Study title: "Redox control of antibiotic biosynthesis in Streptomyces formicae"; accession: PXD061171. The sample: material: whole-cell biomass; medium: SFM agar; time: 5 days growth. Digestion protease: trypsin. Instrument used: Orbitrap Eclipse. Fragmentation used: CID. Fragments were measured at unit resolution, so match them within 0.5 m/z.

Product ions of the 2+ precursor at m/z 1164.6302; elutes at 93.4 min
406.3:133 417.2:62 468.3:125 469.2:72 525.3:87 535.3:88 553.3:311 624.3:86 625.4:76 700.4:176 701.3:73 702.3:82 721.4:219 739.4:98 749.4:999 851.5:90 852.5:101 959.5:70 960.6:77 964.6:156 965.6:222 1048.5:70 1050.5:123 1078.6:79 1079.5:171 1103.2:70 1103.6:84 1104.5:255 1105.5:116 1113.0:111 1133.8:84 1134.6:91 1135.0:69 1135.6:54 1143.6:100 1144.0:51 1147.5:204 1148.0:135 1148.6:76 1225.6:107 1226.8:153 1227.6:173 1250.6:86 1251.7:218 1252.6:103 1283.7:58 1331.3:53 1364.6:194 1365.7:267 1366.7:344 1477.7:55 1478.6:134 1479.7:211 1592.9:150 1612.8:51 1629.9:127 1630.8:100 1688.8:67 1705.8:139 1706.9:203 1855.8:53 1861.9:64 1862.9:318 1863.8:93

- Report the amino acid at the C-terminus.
  R (arginine).

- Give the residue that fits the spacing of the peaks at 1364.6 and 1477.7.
  The gap equals 113.1 and corresponds to leucine or isoleucine (L/I), which has a residue mass of 113.1.

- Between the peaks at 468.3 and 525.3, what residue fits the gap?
  Measured gap 57.0 versus residue mass 57.0: a match to glycine (G).

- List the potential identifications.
  [TMTpro]-YGVNLLNFGSGTTPESLVR
How sure: confident, 99%

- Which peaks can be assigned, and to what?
  - b_1+, 468.3
- b_2+, 525.3
- b_3+, 624.3
- y_6+, 700.4
- y_6+ iso1, 701.3
- b_4-NH3+, 721.4
- y_14++, 739.4
- b_5+, 851.5
- y_9+, 959.5
- b_6+, 964.6
- a_7+, 1050.5
- b_7+, 1078.6
- y_11+, 1103.6
- b_8+, 1225.6
- y_12+, 1250.6
- y_13+, 1364.6
- y_14+, 1477.7

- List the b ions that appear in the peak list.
  b1, b2, b3, b5, b6, b7 and b8.

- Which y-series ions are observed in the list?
  y6, y9, y11, y12, y13 and y14.

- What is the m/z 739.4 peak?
  The annotation at m/z 739.4 is y_14++, which stands for the last 14 residues (LNFGSGTTPESLVR), charge 2+.